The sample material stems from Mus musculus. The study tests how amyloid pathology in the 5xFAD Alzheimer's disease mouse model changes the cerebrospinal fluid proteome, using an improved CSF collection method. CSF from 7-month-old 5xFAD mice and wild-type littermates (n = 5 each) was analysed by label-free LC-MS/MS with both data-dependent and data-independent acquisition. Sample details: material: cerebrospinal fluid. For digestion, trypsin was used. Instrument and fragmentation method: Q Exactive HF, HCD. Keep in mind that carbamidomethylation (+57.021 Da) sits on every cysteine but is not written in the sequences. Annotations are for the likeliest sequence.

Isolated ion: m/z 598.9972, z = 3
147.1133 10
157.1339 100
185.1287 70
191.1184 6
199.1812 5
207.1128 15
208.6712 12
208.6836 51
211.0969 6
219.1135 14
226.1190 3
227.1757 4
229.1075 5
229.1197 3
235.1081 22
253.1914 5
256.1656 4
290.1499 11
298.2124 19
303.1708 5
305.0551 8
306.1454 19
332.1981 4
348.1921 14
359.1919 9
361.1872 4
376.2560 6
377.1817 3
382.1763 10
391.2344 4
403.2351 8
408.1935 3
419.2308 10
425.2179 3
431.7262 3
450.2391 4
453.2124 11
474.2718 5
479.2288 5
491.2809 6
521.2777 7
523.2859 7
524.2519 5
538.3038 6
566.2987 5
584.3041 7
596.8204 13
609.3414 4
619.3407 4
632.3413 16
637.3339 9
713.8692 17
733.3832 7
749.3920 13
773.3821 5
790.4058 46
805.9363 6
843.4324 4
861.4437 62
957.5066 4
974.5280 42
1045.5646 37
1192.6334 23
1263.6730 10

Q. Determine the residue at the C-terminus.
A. K = lysine.

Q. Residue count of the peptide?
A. 17 residues.

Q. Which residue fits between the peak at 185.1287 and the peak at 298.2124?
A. The spacing comes out at 113.0837. That corresponds to leucine or isoleucine (L/I), residue mass 113.0841.

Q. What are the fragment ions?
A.
ion	m/z
y1 +K	147.11
y3 +TK	376.26
y4 +D	491.28
y5 +Q	619.34
y6 +N	733.38
y7 +G	790.41
y8 +A	861.44
y9 +L	974.53
y10 +A	1045.56
y10²⁺	523.29
y11 +F	1192.63
y11²⁺	596.82
y12 +A	1263.67
y12²⁺	632.34
y13²⁺ +Y	713.87
y14²⁺ +A	749.39
y15²⁺ +L	805.94
b2 +AL	185.13
b3 +L	298.21
y7-NH3	773.38
y8-H2O	843.43
y9-NH3	957.51
a2	157.13
internal AF-CO	191.12
internal LL-CO	199.18
internal AY-CO	207.11
internal AF	219.11
internal LL	227.18
internal AY	235.11
internal ALA	256.17
internal AFA	290.15
internal AYA	306.15
internal FAL	332.20
internal LAY	348.19
internal YAF	382.18
internal AFAL	403.24
internal LAYA	419.23
internal AYAF	453.21

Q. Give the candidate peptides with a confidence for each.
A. ALLAYAFALAGNQDTKK [almost certain]

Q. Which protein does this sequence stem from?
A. Alpha-2-macroglobulin-P (A2m, Q6GQT1), residues 1148 to 1164.

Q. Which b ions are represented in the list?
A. b2 and b3.

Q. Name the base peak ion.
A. The m/z 157.1339 peak is a2, meaning the first 2 residues (AL), charge 1+, minus CO.